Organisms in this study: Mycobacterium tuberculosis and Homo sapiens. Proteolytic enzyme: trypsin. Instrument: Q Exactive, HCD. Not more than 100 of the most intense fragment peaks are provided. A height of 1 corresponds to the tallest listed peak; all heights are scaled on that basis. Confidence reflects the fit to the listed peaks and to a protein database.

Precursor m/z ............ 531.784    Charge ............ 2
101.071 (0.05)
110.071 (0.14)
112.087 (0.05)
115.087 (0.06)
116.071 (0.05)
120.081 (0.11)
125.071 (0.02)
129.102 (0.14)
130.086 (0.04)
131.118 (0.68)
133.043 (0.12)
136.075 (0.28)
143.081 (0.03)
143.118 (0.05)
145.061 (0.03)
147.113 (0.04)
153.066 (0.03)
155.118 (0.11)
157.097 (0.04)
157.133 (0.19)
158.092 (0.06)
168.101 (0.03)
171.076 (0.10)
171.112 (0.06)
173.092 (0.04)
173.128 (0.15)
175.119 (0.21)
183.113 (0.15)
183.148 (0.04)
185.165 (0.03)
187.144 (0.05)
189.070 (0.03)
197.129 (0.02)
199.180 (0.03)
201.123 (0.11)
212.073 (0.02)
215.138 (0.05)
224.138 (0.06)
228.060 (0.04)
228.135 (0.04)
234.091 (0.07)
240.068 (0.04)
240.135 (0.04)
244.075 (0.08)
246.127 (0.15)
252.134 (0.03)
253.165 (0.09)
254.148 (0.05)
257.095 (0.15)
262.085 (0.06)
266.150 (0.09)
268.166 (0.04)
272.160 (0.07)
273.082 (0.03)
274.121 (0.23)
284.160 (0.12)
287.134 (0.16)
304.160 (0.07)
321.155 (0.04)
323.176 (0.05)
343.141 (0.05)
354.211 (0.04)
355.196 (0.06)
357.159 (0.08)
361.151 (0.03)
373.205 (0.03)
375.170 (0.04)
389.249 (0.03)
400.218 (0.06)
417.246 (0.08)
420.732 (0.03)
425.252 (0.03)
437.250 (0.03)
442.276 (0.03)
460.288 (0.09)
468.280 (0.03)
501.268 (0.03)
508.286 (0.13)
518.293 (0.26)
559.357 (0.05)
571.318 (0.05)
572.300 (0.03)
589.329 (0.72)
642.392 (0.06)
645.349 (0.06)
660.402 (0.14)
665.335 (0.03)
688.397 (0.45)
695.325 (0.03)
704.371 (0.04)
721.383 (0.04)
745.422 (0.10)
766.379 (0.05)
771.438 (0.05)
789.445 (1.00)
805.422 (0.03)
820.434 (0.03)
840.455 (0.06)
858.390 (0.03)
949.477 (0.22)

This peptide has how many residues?
A total of 9 residues.

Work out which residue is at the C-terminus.
E (glutamate).

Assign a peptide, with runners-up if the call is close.
LC(cam)TVATLRE (99%)

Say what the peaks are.
112.09 -> immonium R-NH3, 133.04 -> immonium C(cam), 246.13 -> a2, 254.15 -> TVA-H2O internal, 272.16 -> TVA internal, 274.12 -> b2, 287.13 -> y2-NH3, 304.16 -> y2, 343.14 -> C(cam)TV-H2O internal, 357.16 -> b3-H2O, 361.15 -> C(cam)TV internal, 373.21 -> TVAT internal, 375.17 -> b3, 400.22 -> y3-NH3, 417.25 -> y3, 442.28 -> ATLR internal, 501.27 -> y4-NH3, 518.29 -> y4, 571.32 -> y5-H2O, 572.30 -> y5-NH3, 589.33 -> y5, 688.40 -> y6, 771.44 -> y7-H2O, 789.45 -> y7, 949.48 -> y8